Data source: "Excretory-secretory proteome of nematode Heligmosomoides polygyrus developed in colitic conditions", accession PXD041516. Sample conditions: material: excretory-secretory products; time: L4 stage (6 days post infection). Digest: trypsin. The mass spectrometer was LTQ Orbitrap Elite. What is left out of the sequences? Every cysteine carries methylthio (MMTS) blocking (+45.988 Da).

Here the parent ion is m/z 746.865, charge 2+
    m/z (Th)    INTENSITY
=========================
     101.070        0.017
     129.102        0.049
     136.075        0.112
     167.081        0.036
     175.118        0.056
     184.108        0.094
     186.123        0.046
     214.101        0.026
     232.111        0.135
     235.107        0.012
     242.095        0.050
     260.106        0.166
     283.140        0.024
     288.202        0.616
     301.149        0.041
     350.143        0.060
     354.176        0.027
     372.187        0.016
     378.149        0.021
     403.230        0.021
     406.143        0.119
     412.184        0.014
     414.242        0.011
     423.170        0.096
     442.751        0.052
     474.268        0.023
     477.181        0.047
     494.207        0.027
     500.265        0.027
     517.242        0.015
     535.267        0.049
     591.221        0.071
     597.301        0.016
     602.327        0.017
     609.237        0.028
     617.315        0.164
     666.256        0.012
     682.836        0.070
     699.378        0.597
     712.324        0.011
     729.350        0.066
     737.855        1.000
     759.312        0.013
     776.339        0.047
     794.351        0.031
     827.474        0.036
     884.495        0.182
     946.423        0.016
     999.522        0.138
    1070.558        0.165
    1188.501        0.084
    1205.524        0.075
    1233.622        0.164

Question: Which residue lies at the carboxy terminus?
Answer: That is arginine (R).

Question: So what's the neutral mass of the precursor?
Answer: The neutral mass is 1491.715 Da, from (m/z − 1.00728) × 2.

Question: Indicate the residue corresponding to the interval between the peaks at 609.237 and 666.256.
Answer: Peak-to-peak difference 57.019; matches glycine (G), residue mass 57.021.

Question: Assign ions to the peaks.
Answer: y1 175.118; y2 288.202; y3 403.230; y4 474.268; y5 602.327; y6 699.378; y7 827.474; y7^2 414.242; y8 884.495; y8^2 442.751; y9 999.522; y9^2 500.265; y10 1070.558; y11 1233.622; y11^2 617.315; y12^2 682.836; b2 260.106; b3 423.170; b4 494.207; b5 609.237; b6 666.256; b7 794.351; b11 1205.524; b2-18 242.095; b3-17 406.143; b4-17 477.181; b5-18 591.221; b7-18 776.339; b11-17 1188.501; a1 101.070; a2 232.111; precursor-18^2 737.855; internal GK 186.123; internal YA 235.107; internal DGK 301.149; internal ADGK 372.187; internal PQAD 412.184; imm Y 136.075

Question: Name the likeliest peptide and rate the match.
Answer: QMYADGKPQADIR
Match confidence: 99%

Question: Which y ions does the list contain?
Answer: y1, y2, y3, y4, y5, y6, y7, y8, y9, y10, y11 and y12.

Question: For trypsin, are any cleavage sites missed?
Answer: Count: 0.

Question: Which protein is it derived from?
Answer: F-BAR domain-containing protein (HPBE_LOCUS9834, A0A3P7ZEG5), residues 297 to 309.